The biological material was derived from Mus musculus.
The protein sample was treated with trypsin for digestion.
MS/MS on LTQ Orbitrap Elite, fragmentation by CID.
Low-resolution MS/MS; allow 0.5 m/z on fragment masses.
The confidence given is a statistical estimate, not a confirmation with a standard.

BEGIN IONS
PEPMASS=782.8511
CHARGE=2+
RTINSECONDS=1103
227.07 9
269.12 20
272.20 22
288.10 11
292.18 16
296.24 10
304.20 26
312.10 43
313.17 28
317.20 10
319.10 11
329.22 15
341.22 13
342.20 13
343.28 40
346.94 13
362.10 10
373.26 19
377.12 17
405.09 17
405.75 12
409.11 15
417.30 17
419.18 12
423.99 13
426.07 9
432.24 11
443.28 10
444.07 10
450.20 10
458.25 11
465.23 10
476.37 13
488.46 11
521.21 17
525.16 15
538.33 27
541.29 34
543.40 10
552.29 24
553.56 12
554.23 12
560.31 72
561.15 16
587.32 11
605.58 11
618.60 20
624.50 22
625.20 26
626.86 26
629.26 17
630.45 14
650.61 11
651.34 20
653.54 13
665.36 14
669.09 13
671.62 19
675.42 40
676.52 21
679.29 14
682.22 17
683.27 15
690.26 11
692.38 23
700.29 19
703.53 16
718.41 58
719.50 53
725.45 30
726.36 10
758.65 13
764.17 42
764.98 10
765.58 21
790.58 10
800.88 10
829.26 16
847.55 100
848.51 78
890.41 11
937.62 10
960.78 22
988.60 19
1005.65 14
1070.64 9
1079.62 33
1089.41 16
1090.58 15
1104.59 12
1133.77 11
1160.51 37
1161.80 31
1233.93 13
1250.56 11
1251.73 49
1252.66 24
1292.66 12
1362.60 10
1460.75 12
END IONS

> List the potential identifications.
1. M(ox)AGEAELATDQQER (high)

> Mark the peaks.
- y(7), 847.55
- y(4), 560.31
- b(7), 718.41
- y(5), 675.42
- y(10), 1160.51
- y(2), 304.20
- y(5)+i, 676.52
- b(4), 405.09
- y(9), 1089.41
- y(4)+i, 561.15
- b(10), 1005.65
- b(5), 476.37
- b(9), 890.41
- b(6)-H2O, 587.32
- b(5)-H2O, 458.25
- y(3), 432.24

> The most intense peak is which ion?
That peak, m/z 847.55, is y(7): the last 7 residues (ATDQQER), charge 1+.

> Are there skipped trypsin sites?
None.

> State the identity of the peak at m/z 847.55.
At m/z 847.55 the ion is y(7), which denotes the last 7 residues (ATDQQER), charge 1+.

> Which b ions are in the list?
b4, b5, b7, b9 and b10.